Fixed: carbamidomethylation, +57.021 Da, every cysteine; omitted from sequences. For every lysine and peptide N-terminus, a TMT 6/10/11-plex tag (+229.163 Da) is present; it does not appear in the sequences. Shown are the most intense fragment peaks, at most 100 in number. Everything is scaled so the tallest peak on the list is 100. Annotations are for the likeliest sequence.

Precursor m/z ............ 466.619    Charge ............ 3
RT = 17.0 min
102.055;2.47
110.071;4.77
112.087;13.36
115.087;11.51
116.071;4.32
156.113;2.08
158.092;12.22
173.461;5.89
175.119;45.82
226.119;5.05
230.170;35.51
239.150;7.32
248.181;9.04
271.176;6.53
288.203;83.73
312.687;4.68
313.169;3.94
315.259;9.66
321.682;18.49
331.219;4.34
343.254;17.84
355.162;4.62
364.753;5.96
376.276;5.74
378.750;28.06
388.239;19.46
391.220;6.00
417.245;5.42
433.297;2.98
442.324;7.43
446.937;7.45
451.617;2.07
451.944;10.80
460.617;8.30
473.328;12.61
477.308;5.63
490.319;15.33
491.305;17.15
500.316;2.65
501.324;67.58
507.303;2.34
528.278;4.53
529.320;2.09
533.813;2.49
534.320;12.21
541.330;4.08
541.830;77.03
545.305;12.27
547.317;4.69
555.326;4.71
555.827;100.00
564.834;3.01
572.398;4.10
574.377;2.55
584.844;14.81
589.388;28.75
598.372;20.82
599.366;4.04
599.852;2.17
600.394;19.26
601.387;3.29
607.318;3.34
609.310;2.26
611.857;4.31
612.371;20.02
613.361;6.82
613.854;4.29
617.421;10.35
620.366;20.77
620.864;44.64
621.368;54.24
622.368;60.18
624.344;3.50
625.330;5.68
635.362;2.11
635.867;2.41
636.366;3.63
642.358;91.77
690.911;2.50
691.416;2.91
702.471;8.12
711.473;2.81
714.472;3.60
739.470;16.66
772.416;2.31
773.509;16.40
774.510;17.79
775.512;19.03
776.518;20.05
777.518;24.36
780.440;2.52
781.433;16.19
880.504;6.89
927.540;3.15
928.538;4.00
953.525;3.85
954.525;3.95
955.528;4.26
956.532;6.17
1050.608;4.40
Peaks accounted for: 175.119 [y1 +R], 288.203 [y2 +L], 417.245 [y3 +E], 545.305 [y4 +Q], 642.358 [y5 +P], 321.682 [y5²⁺], 534.320 [y9²⁺], 331.219 [b1 +T], 388.239 [b2 +G], 501.324 [b3 +L], 600.394 [b4 +V], 378.750 [b5²⁺ +R], 491.305 [b7²⁺ +PQ], 555.827 [b8²⁺ +E], 612.371 [b9²⁺ +L], 158.092 [y1-NH3], 271.176 [y2-NH3], 528.278 [y4-NH3], 624.344 [y5-H2O], 625.330 [y5-NH3], 313.169 [y5-NH3²⁺], 780.440 [y6-H2O], 781.433 [y6-NH3], 391.220 [y6-NH3²⁺], 880.504 [y7-NH3], 1050.608 [y9-NH3], 739.470 [b5-NH3], 547.317 [b8-NH3²⁺], 473.328 [a3], 572.398 [a4], 460.617 [parent-H2O³⁺], 226.119 [internal PQ], 355.162 [internal PQE], 102.055 [Imm-E], 112.087 [Imm-R-NH3], 230.170 [tag ion]
Rank 1: TGLVRPQELR (almost certain, 99%)
Molecular formula: C58[13C]4H109N18[15N]O17
Monoisotopic mass: 1396.8353 Da
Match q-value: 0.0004
From protein: EF-hand calcium-binding domain-containing protein 6 (EFCAB6, Q5THR3)
Position in protein: 189-198
Taxon: Homo sapiens
Precursor neutral mass: 1396.835 Da

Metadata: This sample is of Homo sapiens origin. Enzyme: trypsin. The instrument was Orbitrap Fusion, and the fragmentation method was HCD.